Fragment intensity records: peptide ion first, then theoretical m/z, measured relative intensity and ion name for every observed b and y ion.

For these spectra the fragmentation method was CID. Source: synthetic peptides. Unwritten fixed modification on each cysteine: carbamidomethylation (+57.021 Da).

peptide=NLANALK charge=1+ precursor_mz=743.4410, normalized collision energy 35
484.2514 : 999 <b5+>,
597.3355 : 529 <b6+>,
516.3140 : 450 <y5+>,
445.2769 : 420 <y4+>,
299.1714 : 240 <b3+>,
331.2340 : 190 <y3+>,
413.2143 : 150 <b4+>,
629.3981 : 150 <y6+>,
260.1969 : 80 <y2+>,
228.1343 : 70 <b2+>

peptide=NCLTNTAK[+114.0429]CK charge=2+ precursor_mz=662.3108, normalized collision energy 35
936.4567 : 999 <y7+>,
1049.5408 : 759 <y8+>,
605.2894 : 729 <y9++>,
835.4091 : 619 <y6+>,
275.0808 : 490 <b2+>,
388.1649 : 490 <b3+>,
549.2814 : 450 <y3+>,
620.3185 : 400 <y4+>,
307.1435 : 310 <y2+>,
721.3661 : 300 <y5+>,
489.2126 : 270 <b4+>,
1017.4782 : 230 <b8+>,
704.3032 : 150 <b6+>,
603.2555 : 130 <b5+>,
775.3403 : 130 <b7+>,
525.2740 : 110 <y8++>,
1177.5089 : 100 <b9+>,
468.7320 : 20 <y7++>,
509.2427 : 20 <b8++>,
418.2082 : 10 <y6++>

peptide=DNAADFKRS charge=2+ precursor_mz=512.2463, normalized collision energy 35
454.7329 : 999 <y8++>,
723.3784 : 529 <y6+>,
652.3413 : 509 <y5+>,
397.7114 : 410 <y7++>,
537.3143 : 340 <y4+>,
230.0771 : 310 <b2+>,
301.1143 : 260 <b3+>,
794.4155 : 200 <y7+>,
459.7250 : 180 <b8++>,
262.1510 : 100 <y2+>,
390.2459 : 100 <y3+>,
362.1928 : 90 <y6++>,
487.1783 : 80 <b5+>,
634.2467 : 80 <b6+>,
326.6743 : 70 <y5++>,
372.1514 : 60 <b4+>,
269.1608 : 30 <y4++>

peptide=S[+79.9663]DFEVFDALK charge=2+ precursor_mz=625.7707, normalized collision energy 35
593.3293 : 999 <y5+>,
692.3978 : 440 <y6+>,
331.2340 : 330 <y3+>,
821.4404 : 290 <y7+>,
559.1436 : 230 <b4+>,
446.2609 : 220 <y4+>,
658.2120 : 220 <b5+>,
430.1010 : 190 <b3+>,
542.2715 : 110 <y9++>,
484.7580 : 100 <y8++>,
991.3445 : 80 <b8+>,
1104.4286 : 70 <b9+>,
260.1969 : 60 <y2+>,
805.2804 : 60 <b6+>,
968.5088 : 60 <y8+>,
411.2238 : 50 <y7++>,
297.1683 : 30 <y5++>,
920.3074 : 30 <b7+>,
346.7025 : 20 <y6++>,
283.0326 : 10 <b2+>

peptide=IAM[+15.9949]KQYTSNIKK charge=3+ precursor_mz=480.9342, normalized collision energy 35
664.3556 : 999 <y11++>,
628.8370 : 539 <y10++>,
470.2339 : 260 <b8++>,
555.3193 : 140 <y9++>,
185.1284 : 100 <b2+>,
647.8448 : 70 <b11++>,
388.2918 : 60 <y3+>,
332.1638 : 40 <b3+>,
583.7974 : 40 <b10++>,
589.3668 : 40 <y5+>,
147.1128 : 20 <y1+>,
275.2078 : 20 <y2+>,
294.6623 : 20 <b5++>,
426.7178 : 20 <b7++>,
588.3174 : 20 <b5+>,
1166.5874 : 20 <b10+>,
345.7109 : 10 <y6++>,
376.1940 : 10 <b6++>

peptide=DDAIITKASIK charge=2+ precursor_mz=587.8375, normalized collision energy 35
760.4927 : 999 <y7+>,
472.8106 : 609 <y9++>,
647.4086 : 490 <y6+>,
302.0983 : 460 <b3+>,
530.3240 : 260 <y10++>,
415.1823 : 240 <b4+>,
437.2920 : 150 <y8++>,
873.5768 : 140 <y8+>,
231.0612 : 130 <b2+>,
546.3610 : 100 <y5+>,
418.2660 : 90 <y4+>,
380.7500 : 70 <y7++>,
528.2664 : 70 <b5+>,
629.3141 : 60 <b6+>,
273.6841 : 50 <y5++>,
347.2289 : 40 <y3+>,
915.4782 : 40 <b9+>,
828.4462 : 30 <b8+>,
944.6139 : 30 <y9+>,
1028.5623 : 30 <b10+>,
757.4091 : 10 <b7+>

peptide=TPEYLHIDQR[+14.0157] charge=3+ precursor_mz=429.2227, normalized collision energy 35
592.8066 : 999 <y9++>,
544.2802 : 969 <y8++>,
317.1932 : 454 <y2+>,
485.2375 : 363 <b8++>,
545.3042 : 272 <y4+>,
371.1819 : 182 <b6++>,
479.7589 : 182 <y7++>,
341.6852 : 151 <y5++>,
199.1077 : 121 <b2+>,
398.2272 : 91 <y6++>,
741.3566 : 91 <b6+>,
273.1557 : 61 <y4++>,
189.1346 : 30 <y1+>,
549.2667 : 30 <b9++>,
604.2977 : 30 <b5+>,
682.3631 : 30 <y5+>

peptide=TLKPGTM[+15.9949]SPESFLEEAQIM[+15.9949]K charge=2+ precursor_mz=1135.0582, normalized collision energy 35
963.9448 : 999 <y17++>,
931.9457 : 524 <b17++>,
1027.9923 : 275 <y18++>,
1862.8840 : 125 <b17+>,
1926.8823 : 125 <y17+>,
1437.6930 : 100 <y12+>,
606.3279 : 50 <y5+>,
735.3705 : 50 <y6+>,
864.4131 : 50 <y7+>,
977.4972 : 50 <y8+>,
1058.5187 : 50 <b10+>,
1211.5977 : 50 <y10+>,
1524.7251 : 50 <y13+>,
1534.7457 : 50 <b14+>,
1663.7883 : 50 <b15+>,
407.2323 : 25 <y3+>,
832.4233 : 25 <b8+>,
1062.0054 : 25 <b19++>,
1405.7031 : 25 <b13+>,
1734.8254 : 25 <b16+>,
1975.9681 : 25 <b18+>

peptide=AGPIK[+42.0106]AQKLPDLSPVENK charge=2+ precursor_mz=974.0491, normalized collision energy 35
949.5829 : 999 <b9+>,
998.5153 : 959 <y9+>,
786.4356 : 639 <y7+>,
586.3195 : 509 <y5+>,
1361.7787 : 460 <b13+>,
1161.6626 : 440 <b11+>,
910.0198 : 380 <y16++>,
673.3515 : 370 <y6+>,
1111.5994 : 360 <y10+>,
1239.6943 : 300 <y11+>,
1274.7467 : 300 <b12+>,
1438.7900 : 220 <y13+>,
836.4988 : 200 <b8+>,
708.4039 : 180 <b7+>,
900.9963 : 180 <b17++>,
938.5306 : 170 <y17++>,
509.3082 : 160 <b5+>,
580.3453 : 150 <b6+>,
1686.9425 : 150 <b16+>,
804.9514 : 110 <y14++>,
901.4625 : 110 <y8+>,
1367.7529 : 110 <y12+>,
1557.8999 : 90 <b15+>,
843.9749 : 70 <b16++>,
637.8770 : 60 <b12++>,
681.3930 : 60 <b13++>,
390.1983 : 50 <y3+>,
581.3350 : 50 <b11++>,
729.9194 : 50 <b14++>,
1458.8315 : 50 <b14+>,
1608.8955 : 50 <y14+>,
475.2951 : 40 <b9++>,
489.2667 : 40 <y4+>,
339.2027 : 30 <b4+>,
779.4536 : 30 <b15++>,
861.4935 : 30 <y15++>,
1046.6357 : 30 <b10+>,
1721.9796 : 30 <y15+>,
499.7613 : 20 <y9++>,
523.8215 : 20 <b10++>,
620.3508 : 20 <y11++>,
719.8986 : 20 <y13++>,
1800.9855 : 20 <b17+>,
684.3801 : 10 <y12++>,
1819.0323 : 10 <y16+>

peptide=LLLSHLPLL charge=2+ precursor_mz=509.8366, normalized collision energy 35
444.2893 : 999 <b8++>,
792.4978 : 929 <y7+>,
887.5713 : 719 <b8+>,
387.7473 : 390 <b7++>,
677.4344 : 390 <b6+>,
227.1754 : 340 <b2+>,
774.4872 : 330 <b7+>,
342.2387 : 260 <y3+>,
679.4138 : 210 <y6+>,
396.7525 : 100 <y7++>,
455.3228 : 70 <y4+>,
564.3504 : 70 <b5+>,
245.1860 : 60 <y2+>,
340.2595 : 60 <b3+>,
453.2946 : 50 <y8++>,
905.5818 : 50 <y8+>,
592.3817 : 40 <y5+>,
427.2915 : 10 <b4+>